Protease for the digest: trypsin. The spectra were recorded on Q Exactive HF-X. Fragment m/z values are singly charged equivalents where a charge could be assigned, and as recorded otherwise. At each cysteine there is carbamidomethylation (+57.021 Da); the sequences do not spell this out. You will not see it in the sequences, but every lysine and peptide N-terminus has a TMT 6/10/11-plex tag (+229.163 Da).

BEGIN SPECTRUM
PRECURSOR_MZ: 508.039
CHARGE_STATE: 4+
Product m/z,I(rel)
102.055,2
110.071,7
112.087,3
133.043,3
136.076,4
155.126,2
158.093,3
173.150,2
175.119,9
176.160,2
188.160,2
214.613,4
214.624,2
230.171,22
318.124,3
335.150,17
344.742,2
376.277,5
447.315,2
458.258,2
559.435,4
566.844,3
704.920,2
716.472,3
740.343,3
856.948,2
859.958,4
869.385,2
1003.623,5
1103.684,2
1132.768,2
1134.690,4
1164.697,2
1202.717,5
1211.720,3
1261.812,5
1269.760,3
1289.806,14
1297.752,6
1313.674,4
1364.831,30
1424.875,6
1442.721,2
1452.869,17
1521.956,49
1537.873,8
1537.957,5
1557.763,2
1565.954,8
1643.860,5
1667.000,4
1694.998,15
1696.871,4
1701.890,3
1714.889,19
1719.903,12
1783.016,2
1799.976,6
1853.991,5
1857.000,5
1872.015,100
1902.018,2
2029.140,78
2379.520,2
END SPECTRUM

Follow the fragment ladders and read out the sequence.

With a charge of 4+, the precursor at m/z 508.039 amounts to 2028.127 Da as a neutral molecule.

y series, read from the C-terminus, beginning at water plus a proton (19.018):
y1 175.119: +156.101 = R
y2 335.150: +160.031 = C(+57.02)
y? 740.343: +405.193 = a gap, not read here
y? 869.385: +129.042 = E
y? 1313.674: +444.289 = a gap that could be K(+229.16) + S
y? 1442.721: +129.047 = E
Step from the last y ion to MH+: 586.41 = K(+229.16) with the terminal +229.16

b-ion ladder, read starting at the N-terminus, from a single proton (1.007):
b2 716.472: +715.465 = a gap that could be E + K(+229.16), after taking off the terminal +229.16
b? 1289.806: +573.334 = a gap, not read here
b? 1452.869: +163.063 = Y
b? 1565.954: +113.085 = L/I
b? 1694.998: +129.044 = E
MH+ - H2O - last b ion: 316.13 = a gap that could be C(+57.02) + R

That gives KE[gap 444.289]EYLECR; these steps do not settle the rest. Read L as L or I.

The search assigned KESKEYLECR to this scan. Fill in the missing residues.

- SK[TMT6plex]: calculated 444.290, observed 444.289
Its calculated mass is 2028.128 Da, and the precursor gives 2028.127.

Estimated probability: 99%
Fragment annotation:
- 102.055: E immonium
- 112.087: R-NH3 immonium
- 133.043: C(cam) immonium
- 136.076: Y immonium
- 158.093: y1-NH3
- 175.119: y1
- 230.171: intact tag
- 318.124: y2-NH3
- 335.150: y2
- 559.435: a1
- 716.472: b2
- 740.343: y5
- 869.385: y6
- 1261.812: a5
- 1289.806: b5
- 1313.674: y8
- 1424.875: a6
- 1442.721: y9
- 1452.869: b6
- 1537.957: a7
- 1565.954: b7
- 1667.000: a8
- 1694.998: b8
- 2029.140: prec